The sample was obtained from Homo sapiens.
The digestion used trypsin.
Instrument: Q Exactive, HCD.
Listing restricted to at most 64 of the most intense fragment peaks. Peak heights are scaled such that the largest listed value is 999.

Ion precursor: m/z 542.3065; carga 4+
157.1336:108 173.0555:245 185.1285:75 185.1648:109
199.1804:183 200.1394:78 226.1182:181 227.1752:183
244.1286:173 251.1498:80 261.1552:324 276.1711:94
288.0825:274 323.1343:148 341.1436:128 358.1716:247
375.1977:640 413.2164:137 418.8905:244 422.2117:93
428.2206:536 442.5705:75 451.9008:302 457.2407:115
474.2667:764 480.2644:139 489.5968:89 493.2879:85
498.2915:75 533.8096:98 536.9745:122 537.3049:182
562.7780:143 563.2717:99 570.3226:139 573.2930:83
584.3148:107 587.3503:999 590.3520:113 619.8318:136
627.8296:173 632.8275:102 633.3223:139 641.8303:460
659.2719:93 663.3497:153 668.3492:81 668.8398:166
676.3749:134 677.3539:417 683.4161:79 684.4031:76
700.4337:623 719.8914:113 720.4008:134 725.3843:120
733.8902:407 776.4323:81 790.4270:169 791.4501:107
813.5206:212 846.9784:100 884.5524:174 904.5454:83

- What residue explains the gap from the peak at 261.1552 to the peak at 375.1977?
  The gap amounts to 114.0425; the matching residue is asparagine (N) at residue mass 114.0429.

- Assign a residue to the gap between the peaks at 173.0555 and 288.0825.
  The distance between the peaks is 115.0270, which fits the residue mass of aspartate (D), 115.0269.

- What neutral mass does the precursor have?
  With 1.00728 as the proton mass, (m/z − 1.00728) × 4 = 2165.197 Da.

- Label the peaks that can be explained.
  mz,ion
261.1552,y2
375.1977,y3
474.2667,y4
587.3503,y5
700.4337,y6
813.5206,y7
884.5524,y8
173.0555,b2
288.0825,b3
641.8303,b11++
428.2206,b11+++
677.3539,b12++
451.9008,b12+++
733.8902,b13++
489.5968,b13+++
790.4270,b14++
846.9784,b15++
244.1286,y2-NH3
358.1716,y3-NH3
457.2407,y4-NH3
570.3226,y5-NH3
659.2719,b6-H2O
632.8275,b11-H2O++
633.3223,b11-NH3++
668.3492,b12-H2O++
668.8398,b12-NH3++
157.1336,int. AL-CO
185.1285,int. AL
199.1804,int. LI-CO
227.1752,int. LI
251.1498,int. LH
276.1711,int. FK
493.2879,int. KNLH

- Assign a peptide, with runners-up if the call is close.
  DGDFKNLKNLHALILVNNK (firm)

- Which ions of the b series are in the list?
  b2, b3, b11, b12, b13, b14 and b15.